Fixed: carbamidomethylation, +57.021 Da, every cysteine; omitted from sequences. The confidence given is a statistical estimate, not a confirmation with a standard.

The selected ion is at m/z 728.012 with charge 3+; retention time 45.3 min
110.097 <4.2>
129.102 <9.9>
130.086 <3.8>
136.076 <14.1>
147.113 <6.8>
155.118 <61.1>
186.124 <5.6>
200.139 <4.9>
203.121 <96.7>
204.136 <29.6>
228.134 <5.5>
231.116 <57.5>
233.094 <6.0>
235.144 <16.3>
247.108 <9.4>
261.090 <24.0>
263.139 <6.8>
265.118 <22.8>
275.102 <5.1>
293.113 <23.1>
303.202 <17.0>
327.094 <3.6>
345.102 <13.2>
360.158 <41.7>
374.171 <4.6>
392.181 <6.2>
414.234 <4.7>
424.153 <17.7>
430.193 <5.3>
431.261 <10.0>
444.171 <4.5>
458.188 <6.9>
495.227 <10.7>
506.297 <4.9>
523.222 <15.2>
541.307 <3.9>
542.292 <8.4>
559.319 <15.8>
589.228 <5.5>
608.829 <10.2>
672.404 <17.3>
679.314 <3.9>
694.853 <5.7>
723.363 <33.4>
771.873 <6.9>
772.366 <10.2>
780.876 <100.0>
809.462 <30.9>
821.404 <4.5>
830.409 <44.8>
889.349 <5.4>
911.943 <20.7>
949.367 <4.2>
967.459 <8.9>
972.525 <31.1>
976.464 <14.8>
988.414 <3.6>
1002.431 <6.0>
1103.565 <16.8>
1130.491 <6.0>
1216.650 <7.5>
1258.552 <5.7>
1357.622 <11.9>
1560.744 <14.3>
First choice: VMEYVN[Deamidated]GGDLMYHIQQVGK - confident, 99%
Formula: C96H148N24O30S2
Backbone bonds with an ion: 16 of 18
Protein: Protein kinase C alpha type (PRKCA, P17252)
Organism: Homo sapiens
Residues whose order the peaks leave open: V1-M2, G8-D9
Matched peaks: 129.102 is y1-18, 130.086 is y1-17, 136.076 is imm(Y), 147.113 is y1, 186.124 is y2-18, 200.139 is internal QV-28, 203.121 is a2, 204.136 is y2, 228.134 is internal QV, 231.116 is b2, 233.094 is internal ME-28, 235.144 is internal YV-28, 261.090 is internal ME, 263.139 is internal YV, 265.118 is internal EY-28, 275.102 is internal EY-18, 293.113 is internal EY, 303.202 is y3, 345.102 is internal N[Deamidated]GGD, 360.158 is b3, 374.171 is internal EYV-18, 392.181 is internal EYV, 414.234 is y4-17, 424.153 is internal MEY, 431.261 is y4, 495.227 is a4, 523.222 is b4, 542.292 is y5-17, 559.319 is y5, 608.829 is y10^2, 672.404 is y6, 694.853 is y12^2, 723.363 is y13^2, 771.873 is y14-18^2, 772.366 is y14-17^2, 780.876 is y14^2, 809.462 is y7, 821.404 is y15-18^2, 830.409 is y15^2, 911.943 is y16^2, 949.367 is b9-17, 967.459 is y17-18^2, 972.525 is y8, 976.464 is y17^2, 1103.565 is y9, 1216.650 is y10, 1560.744 is y14

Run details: Taxonomy: Homo sapiens. Method used for fragmentation: HCD.